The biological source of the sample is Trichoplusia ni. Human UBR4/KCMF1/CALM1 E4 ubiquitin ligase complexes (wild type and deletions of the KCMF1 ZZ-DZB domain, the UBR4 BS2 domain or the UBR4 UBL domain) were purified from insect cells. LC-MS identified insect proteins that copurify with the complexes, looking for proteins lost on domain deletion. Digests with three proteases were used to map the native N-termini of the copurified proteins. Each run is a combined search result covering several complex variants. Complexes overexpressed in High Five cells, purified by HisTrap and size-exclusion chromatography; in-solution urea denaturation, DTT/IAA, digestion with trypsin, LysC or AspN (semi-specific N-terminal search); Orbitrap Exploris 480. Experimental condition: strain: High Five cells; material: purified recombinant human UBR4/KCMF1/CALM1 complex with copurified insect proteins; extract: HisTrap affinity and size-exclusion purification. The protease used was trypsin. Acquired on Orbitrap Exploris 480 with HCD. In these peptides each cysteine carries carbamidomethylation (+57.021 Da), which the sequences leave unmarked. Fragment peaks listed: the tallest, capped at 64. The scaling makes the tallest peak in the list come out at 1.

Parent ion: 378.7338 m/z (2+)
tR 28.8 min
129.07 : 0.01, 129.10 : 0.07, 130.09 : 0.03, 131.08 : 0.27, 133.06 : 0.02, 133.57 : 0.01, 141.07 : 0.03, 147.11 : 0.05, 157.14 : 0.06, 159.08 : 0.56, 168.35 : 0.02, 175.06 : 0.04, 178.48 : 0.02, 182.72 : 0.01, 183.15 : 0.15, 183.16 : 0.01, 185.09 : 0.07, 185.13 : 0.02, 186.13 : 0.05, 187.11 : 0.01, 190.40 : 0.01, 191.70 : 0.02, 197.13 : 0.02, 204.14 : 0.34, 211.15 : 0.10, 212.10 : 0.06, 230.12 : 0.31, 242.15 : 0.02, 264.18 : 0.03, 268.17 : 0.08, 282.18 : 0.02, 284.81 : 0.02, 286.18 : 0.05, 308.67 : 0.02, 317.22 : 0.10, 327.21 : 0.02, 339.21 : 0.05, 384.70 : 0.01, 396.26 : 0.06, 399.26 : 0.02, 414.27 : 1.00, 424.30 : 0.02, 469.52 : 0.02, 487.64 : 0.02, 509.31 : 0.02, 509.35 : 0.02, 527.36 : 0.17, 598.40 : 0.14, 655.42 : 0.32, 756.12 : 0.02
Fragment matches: y1 +K = 147.11; y2 +G = 204.14; y3 +L = 317.22; y4 +P = 414.27; y5 +L = 527.36; y5++ = 264.18; y6 +A = 598.40; y7 +G = 655.42; b2 +TG = 159.08; b3 +A = 230.12; y1-H2O = 129.10; y1-NH3 = 130.09; y2-H2O = 186.13; y2-NH3 = 187.11; y4-H2O = 396.26; b2-H2O = 141.07; b3-H2O = 212.10; a2 = 131.08; int. GA = 129.07; int. AL-CO = 157.14; int. LP-CO = 183.15; int. AL = 185.13; int. LP = 211.15; int. GAL = 242.15; int. PLG = 268.17; int. ALP = 282.18; int. GALP = 339.21
Sequence: TGALPLGK (0.99)
Elemental formula: C34H61N9O10 | Calculated mass: 755.4541 Da | Matched intensity: 89% | Cleavages seen: 7 of 7 | Protein: Ankyrin repeat domain-containing protein 11 isoform X1 (LOC113494010, A0A7E5VHW3) | Location: 322-329 | Species: Trichoplusia ni | Order not shown by the fragments: none